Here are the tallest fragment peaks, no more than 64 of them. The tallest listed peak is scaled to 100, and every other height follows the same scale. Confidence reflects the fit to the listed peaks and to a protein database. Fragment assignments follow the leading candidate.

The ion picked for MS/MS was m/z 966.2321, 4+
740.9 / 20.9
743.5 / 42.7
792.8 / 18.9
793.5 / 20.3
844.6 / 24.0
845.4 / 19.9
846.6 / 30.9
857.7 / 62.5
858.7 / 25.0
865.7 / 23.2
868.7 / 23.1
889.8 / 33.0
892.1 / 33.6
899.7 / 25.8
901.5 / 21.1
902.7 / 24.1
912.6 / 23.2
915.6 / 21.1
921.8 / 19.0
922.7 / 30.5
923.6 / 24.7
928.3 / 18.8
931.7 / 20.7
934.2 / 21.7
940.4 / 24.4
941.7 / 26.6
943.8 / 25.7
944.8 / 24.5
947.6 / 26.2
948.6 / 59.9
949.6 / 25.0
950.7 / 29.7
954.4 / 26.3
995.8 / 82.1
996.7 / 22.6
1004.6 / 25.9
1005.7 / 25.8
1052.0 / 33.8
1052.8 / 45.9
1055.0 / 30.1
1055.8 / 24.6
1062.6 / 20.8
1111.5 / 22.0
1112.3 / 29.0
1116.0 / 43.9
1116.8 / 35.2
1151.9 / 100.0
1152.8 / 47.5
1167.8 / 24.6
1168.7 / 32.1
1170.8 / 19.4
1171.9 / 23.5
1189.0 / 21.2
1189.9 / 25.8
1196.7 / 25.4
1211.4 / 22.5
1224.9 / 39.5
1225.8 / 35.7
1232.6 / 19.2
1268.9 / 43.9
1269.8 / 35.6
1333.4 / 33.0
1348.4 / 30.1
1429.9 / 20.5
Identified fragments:
743.5,y7 or b8
857.7,y8 or b10
948.6,b20++
1004.6,y9
1055.0,b22++
1167.8,y10
1348.4,b27++
1429.9,b28++ or y26-H2O++
Likeliest peptide: ALGIAGIFGGEHSGVNGETQNVLLEC[+57.0215]AYFNPLSITGR
Confidence: 90%
Mods: carbamidomethylation on C26
Theoretical neutral mass: 3860.9156 Da
Precursor mass error: -4.2 ppm
Bonds covered: 4 of 36
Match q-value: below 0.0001
Observed mass: 3860.899 Da

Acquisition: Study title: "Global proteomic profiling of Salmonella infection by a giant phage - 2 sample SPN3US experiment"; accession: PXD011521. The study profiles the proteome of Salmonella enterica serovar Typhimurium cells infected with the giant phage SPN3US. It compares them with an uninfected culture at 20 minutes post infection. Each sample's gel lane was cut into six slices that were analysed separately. Enzyme used for proteolysis: trypsin. Spectra from LTQ Orbitrap Velos. Low-resolution MS/MS; allow 0.5 m/z on fragment masses.